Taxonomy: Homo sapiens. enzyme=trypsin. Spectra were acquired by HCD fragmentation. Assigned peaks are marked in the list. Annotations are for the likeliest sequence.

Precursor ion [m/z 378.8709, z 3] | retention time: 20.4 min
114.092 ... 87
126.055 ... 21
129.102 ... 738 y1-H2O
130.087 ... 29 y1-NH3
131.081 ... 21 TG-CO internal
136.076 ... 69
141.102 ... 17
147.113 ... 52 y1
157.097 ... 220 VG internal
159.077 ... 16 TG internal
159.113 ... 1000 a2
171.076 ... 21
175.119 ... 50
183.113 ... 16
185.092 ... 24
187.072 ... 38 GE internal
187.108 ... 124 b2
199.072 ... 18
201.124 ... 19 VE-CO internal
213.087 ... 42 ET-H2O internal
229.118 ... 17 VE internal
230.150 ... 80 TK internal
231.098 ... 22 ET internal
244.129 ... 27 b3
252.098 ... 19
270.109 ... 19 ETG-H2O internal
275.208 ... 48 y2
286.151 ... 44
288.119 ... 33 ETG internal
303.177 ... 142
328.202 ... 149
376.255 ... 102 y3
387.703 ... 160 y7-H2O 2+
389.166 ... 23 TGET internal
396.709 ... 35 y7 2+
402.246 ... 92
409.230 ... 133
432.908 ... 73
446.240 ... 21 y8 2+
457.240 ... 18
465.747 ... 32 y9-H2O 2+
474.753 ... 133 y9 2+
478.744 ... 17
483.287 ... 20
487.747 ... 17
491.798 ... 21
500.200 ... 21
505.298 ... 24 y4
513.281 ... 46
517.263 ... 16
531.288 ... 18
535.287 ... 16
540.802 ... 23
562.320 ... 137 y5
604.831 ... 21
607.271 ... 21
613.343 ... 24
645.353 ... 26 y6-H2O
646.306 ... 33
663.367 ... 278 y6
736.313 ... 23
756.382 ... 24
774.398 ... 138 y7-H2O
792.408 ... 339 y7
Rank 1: SVGVETGETKK
How sure: 0.99
Calculated mass: 1133.5928 Da
Bond coverage: 9 of 10
Protein match: Gamma-aminobutyric acid receptor subunit delta (GABRD, O14764)
Order taken from the database: S1-V2